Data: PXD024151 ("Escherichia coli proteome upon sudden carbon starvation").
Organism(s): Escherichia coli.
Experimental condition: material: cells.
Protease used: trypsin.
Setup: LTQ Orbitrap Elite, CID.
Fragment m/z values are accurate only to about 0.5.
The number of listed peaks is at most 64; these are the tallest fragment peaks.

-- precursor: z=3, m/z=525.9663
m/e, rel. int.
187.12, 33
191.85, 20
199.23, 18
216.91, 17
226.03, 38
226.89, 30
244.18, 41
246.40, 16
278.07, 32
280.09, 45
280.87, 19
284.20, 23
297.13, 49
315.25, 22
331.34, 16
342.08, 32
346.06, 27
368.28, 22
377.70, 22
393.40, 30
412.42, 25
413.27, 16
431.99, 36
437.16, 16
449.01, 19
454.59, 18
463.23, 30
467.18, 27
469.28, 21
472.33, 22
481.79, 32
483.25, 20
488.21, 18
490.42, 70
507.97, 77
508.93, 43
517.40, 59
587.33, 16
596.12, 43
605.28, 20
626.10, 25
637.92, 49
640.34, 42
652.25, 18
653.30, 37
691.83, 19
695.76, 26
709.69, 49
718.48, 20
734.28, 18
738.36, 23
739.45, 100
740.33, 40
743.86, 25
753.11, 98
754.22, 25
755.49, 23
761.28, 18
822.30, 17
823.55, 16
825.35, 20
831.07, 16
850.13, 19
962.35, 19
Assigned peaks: 490.42 y4+; 653.30 y5+; 377.70 y6++; 605.28 y10++; 640.34 y11++; 297.13 b3+; 368.28 b4+; 822.30 b8+; 472.33 y4-H2O+; 463.23 b5-H2O+; 596.12 b6+ or y10-H2O++
Suggested sequence: VS(-h2o)QALDILTYTNKK 0.65; or VSQALD(-h2o)ILTYTNKK 0.05
Too few site-determining ions to place the modification firmly.
Neutral mass: 1574.877 Da